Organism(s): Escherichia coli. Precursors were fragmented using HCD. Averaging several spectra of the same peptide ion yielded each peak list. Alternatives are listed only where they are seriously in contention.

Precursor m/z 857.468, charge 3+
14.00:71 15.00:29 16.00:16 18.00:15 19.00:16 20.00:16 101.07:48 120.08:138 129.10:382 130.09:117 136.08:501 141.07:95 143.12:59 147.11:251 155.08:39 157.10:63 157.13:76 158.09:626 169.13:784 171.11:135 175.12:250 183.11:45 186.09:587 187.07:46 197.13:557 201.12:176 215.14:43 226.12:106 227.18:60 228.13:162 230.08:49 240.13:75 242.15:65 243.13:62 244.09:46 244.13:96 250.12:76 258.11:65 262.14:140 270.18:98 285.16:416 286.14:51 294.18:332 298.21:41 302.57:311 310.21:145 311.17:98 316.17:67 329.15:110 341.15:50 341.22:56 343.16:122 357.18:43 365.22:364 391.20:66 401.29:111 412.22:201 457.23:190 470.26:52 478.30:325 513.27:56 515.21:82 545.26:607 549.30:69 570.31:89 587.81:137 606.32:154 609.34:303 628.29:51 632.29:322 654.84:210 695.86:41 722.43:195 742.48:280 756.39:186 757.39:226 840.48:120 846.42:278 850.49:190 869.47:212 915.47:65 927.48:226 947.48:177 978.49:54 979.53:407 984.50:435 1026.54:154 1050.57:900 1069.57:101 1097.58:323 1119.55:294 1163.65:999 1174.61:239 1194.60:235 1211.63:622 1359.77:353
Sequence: NAVDDKLLDLNPVIAEQLMLAFK
Estimated confidence: confident, 99%
Modifications: none
Calculated mass: 2569.3826 Da
Share of listed intensity explained: 64%
Ions assigned: 101.07: immonium Q, 120.08: immonium F, 129.10: y(1)-H2O, 130.09: y(1)-NH3, 143.12: int. AV-CO, 147.11: y(1), 158.09: a(2), 169.13: int. PV-CO, 171.11: int. AV, 183.11: y(3)²⁺, 186.09: b(2), 197.13: int. PV, 227.18: int. LL, 228.13: int. LN, 242.15: int. QL, 244.13: int. DK, 258.11: int. EQ, 285.16: b(3), 286.14: int. AVD, 294.18: y(2), 310.21: int. PVI, 311.17: int. NPV, 316.17: int. MLA, 329.15: int. AEQ, 343.16: int. DLN, 365.22: y(3), 478.30: y(4), 515.21: b(5), 549.30: b(10)²⁺, 606.32: b(11)²⁺, 609.34: y(5), 654.84: b(12)²⁺, 695.86: b(13)-NH3²⁺, 722.43: y(6), 756.39: b(7), 850.49: y(7), 869.47: b(8), 979.53: y(8), 984.50: b(9), 1050.57: y(9), 1097.58: b(10), 1163.65: y(10), 1194.60: b(11)-NH3, 1211.63: b(11), 1359.77: y(12)